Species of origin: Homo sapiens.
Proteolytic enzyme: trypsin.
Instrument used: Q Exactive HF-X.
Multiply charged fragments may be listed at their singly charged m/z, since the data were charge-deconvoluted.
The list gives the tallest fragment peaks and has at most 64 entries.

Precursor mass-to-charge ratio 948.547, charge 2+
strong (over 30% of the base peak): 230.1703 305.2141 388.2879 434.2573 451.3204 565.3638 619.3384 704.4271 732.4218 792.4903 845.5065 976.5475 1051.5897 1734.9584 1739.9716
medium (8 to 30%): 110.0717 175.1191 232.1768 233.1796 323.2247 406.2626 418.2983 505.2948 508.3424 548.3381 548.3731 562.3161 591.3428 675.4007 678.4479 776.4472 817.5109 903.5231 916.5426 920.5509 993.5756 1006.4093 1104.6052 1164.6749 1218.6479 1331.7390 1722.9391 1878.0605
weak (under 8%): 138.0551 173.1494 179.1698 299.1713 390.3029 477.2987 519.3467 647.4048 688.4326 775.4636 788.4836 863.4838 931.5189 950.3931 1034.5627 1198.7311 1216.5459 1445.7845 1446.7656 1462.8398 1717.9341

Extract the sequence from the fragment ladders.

Precursor m/z 948.547 at 2+ works out to 1895.079 Da neutral mass.

y fragments, read from the C-terminus, starting with one water and one proton (19.018):
y1 451.3204: +432.3026 = K(+304.21)
y2 565.3638: +114.0434 = N
y3 678.4479: +113.0841 = L/I
y4 792.4903: +114.0424 = N
y5 920.5509: +128.0606 = Q
y6 1051.5897: +131.0388 = M
y7 1164.6749: +113.0852 = L/I
y? 1462.8398: +298.1649 = an unassigned stretch
From the final y ion to the full peptide (MH+): 433.25 = E with the terminal +304.21

b fragments, read from the N-terminus, starting with one proton (1.007):
b1 434.2573: +433.2500 = E with the terminal +304.21
b2 505.2948: +71.0375 = A
b3 619.3384: +114.0436 = N
b4 732.4218: +113.0834 = L/I
b5 845.5065: +113.0847 = L/I
b6 976.5475: +131.0410 = M
b7 1104.6052: +128.0577 = Q
b8 1218.6479: +114.0427 = N
b9 1331.7390: +113.0911 = L/I
b10 1445.7845: +114.0455 = N
From the final b ion to the full peptide (MH+, water subtracted): 432.29 = K(+304.21)

The spectrum is assigned to (tmtpro)-EANLLMQNLNK(tmtpro), calculated mass 1895.080 Da. The mass differences alone cannot distinguish L from I.

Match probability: 99%
Annotated peaks: y1 (451.3204), y2 (565.3638), y3 (678.4479), y4 (792.4903), y5 (920.5509), y6 (1051.5897), y7 (1164.6749), y10 (1462.8398), b1 (434.2573), b2 (505.2948), b3 (619.3384), b4 (732.4218), b5 (845.5065), b6 (976.5475), b7 (1104.6052), b8 (1218.6479), b9 (1331.7390), b10 (1445.7845), y2-NH3 (548.3381), y4-NH3 (775.4636), y5-NH3 (903.5231), y6-NH3 (1034.5627), a1 (406.2626), a2 (477.2987), a3 (591.3428), a4 (704.4271), a5 (817.5109), internal-ANL (299.1713), whole tag (305.2141)